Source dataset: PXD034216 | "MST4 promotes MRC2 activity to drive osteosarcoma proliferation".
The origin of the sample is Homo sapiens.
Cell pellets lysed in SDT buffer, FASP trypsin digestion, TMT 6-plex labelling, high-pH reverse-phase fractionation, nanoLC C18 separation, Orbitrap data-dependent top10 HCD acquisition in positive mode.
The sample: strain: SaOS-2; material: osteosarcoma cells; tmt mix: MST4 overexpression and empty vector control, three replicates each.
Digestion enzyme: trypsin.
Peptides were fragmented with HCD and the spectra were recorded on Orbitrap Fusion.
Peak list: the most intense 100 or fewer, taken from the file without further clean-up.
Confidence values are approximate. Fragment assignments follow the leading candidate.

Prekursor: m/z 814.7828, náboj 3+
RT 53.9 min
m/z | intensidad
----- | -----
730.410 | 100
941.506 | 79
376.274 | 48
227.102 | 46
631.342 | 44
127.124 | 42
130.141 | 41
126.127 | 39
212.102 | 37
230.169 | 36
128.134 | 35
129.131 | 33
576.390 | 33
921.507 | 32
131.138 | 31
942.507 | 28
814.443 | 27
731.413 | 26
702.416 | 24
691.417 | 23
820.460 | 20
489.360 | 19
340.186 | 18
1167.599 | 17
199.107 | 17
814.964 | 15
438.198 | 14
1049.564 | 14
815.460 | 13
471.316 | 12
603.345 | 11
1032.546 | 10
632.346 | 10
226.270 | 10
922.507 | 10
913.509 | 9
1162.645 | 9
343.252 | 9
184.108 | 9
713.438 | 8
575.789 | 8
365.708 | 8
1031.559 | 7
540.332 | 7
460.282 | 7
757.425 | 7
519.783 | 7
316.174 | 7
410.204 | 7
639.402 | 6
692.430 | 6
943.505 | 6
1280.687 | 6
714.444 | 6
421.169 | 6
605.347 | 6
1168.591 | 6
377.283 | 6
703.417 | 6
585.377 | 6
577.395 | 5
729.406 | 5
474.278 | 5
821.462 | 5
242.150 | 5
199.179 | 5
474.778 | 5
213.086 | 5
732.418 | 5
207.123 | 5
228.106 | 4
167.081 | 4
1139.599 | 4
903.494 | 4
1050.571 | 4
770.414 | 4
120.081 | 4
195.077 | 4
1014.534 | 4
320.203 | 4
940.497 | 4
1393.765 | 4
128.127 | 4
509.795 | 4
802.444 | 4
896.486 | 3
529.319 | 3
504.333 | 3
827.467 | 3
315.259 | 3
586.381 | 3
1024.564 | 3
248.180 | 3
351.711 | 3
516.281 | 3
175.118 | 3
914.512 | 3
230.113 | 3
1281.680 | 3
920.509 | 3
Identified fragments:
- 376.274: y1 +K(+229.16)
- 489.360: y2 +L
- 576.390: y3 +S
- 691.417: y4 +D
- 820.460: y5 +E
- 921.507: y6 +T
- 1049.564: y7 +Q
- 1162.645: y8 +L
- 343.252: b1 +(+229.16)-L
- 471.316: b2 +Q
- 631.342: b3 +C(+57.02)
- 730.410: b4 +V
- 827.467: b5 +P
- 941.506: b6 +N
- 1167.599: b8 +PE
- 1280.687: b9 +L
- 1393.765: b10 +L
- 802.444: y5-H2O
- 903.494: y6-H2O
- 1031.559: y7-H2O
- 1032.546: y7-NH3
- 516.281: y7-H2O++
- 315.259: a1
- 603.345: a3
- 702.416: a4
- 913.509: a6
- 1139.599: a8
- 184.108: PN-CO internal
- 199.107: PE-CO internal
- 212.102: PN internal
- 227.102: PE internal
- 230.113: QT internal
- 242.150: LQ internal
- 340.186: PEL internal
- 438.198: PNPE internal
- 230.169: cleaved tag
- 126.127: reporter ion
- 127.124: reporter ion
- 128.127: reporter ion
- 128.134: reporter ion
- 129.131: reporter ion
- 130.141: reporter ion
- 131.138: reporter ion
- 228.106: PE internal isotope
- 577.395: y3 isotope
- 632.346: b3 isotope
- 703.417: a4 isotope
- 731.413: b4 isotope
- 732.418: b4 2nd isotope
- 821.462: y5 isotope
- 914.512: a6 isotope
- 922.507: y6 isotope
- 942.507: b6 isotope
- 943.505: b6 2nd isotope
- 1050.571: y7 isotope
- 1281.680: b9 isotope
Candidates, best first:
* (+229.16)-LQC(+57.02)VPNPELLQTEDSLK(+229.16) [0.99]
Mods: a TMT 6/10/11-plex tag on the N-terminus, carbamidomethylation on C3 and a TMT 6/10/11-plex tag on K17 | Monoisotopic mass: 2441.3242 Da | Share of listed intensity explained: 80% | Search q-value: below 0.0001 | From protein: Protein VAC14 homolog (VAC14, Q08AM6) | Precursor neutral mass: 2441.327 Da | Residues the ladder does not order: P7-E8